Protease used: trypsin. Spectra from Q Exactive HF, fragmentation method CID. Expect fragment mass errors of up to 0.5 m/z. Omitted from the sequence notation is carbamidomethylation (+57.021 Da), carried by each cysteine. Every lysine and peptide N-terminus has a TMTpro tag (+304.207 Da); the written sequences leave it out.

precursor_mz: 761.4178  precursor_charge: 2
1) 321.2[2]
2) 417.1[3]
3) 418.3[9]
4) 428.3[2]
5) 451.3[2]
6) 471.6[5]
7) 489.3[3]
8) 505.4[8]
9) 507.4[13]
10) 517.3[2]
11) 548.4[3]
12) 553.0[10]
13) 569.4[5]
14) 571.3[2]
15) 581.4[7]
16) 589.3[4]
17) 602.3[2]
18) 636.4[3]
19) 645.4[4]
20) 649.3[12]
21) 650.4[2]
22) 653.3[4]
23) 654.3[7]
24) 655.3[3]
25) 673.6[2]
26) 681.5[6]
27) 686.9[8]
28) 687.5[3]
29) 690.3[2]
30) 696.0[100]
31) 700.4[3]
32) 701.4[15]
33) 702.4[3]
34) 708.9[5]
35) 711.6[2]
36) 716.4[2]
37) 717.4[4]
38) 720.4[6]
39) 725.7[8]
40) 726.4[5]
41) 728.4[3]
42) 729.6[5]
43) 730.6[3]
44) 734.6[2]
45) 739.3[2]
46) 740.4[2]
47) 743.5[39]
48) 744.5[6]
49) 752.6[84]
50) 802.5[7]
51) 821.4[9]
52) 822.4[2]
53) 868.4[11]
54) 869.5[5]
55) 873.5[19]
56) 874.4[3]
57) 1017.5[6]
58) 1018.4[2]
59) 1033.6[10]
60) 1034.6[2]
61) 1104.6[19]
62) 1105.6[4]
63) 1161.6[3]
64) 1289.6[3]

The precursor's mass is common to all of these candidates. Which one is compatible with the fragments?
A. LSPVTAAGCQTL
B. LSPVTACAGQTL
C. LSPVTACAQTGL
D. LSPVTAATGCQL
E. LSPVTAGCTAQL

B

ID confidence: almost certain
Fragment ions: 418.3 is b1 or y4, 489.3 is y5, 505.4 is b2, 602.3 is b3, 649.3 is y6, 650.4 is y6 isotope, 701.4 is b4, 720.4 is y7, 752.6 is parent-H2O(2+), 802.5 is b5, 821.4 is y8, 822.4 is y8 isotope, 873.5 is b6, 874.4 is b6 isotope, 1017.5 is y10, 1018.4 is y10 isotope, 1033.6 is b7, 1034.6 is b7 isotope, 1104.6 is y11 or b8, 1161.6 is b9, 1289.6 is b10